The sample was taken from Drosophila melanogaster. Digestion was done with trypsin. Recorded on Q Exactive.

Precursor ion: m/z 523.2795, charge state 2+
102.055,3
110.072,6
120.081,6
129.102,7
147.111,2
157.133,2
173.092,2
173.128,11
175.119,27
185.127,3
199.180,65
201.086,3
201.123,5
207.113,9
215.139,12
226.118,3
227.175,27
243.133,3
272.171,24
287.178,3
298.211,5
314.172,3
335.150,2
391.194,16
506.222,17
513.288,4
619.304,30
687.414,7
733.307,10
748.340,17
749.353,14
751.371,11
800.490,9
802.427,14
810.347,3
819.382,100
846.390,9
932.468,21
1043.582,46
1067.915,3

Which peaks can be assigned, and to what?
102.06 Imm-E, 157.13 internal-LA-CO, 173.09 internal-AE-CO, 175.12 y1, 185.13 internal-LA, 199.18 a2, 201.09 internal-AE, 215.14 internal-EL-CO, 227.18 b2, 243.13 internal-EL, 298.21 b3, 314.17 internal-LAE, 391.19 y3, 506.22 y4, 619.30 y5, 748.34 y6, 819.38 y7, 932.47 y8

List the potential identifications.
ILAELDTDR
ID confidence: confident, 99%

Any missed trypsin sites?
None were missed.

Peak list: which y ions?
y1, y3, y4, y5, y6, y7 and y8.

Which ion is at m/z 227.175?
The peak at m/z 227.175 is assigned to b2, which represents the first 2 residues (IL), charge 1+.